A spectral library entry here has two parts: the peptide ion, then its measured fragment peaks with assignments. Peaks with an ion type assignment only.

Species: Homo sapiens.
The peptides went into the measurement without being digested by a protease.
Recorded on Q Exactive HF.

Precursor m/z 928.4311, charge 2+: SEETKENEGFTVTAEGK
(129.103 80.17) y1-H2O
(147.113 17.07) y1
(186.124 15.08) y2-H2O
(189.087 27.02) a2
(204.134 88.60) y2
(217.082 60.66) b2
(230.151 35.34) int TK
(315.166 28.48) y3-H2O
(333.178 45.01) y3
(346.124 37.80) b3
(404.216 59.94) y4
(447.167 32.48) b4
(505.261 100.00) y5
(604.335 27.45) y6
(686.295 19.05) b6-H2O
(704.316 35.15) b6
(705.361 79.83) y13++
(755.877 69.42) y14++
(811.384 22.37) y15-H2O++
(818.347 20.26) b7
(820.397 27.30) y15++
(909.463 66.17) y9
(919.419 63.36) precursor-H2O++
(947.377 21.43) b8
(1038.492 30.50) y10
(1151.469 15.22) b10
(1152.554 70.91) y11
(1281.607 89.70) y12
(1409.699 24.41) y13
Confidence: 0.99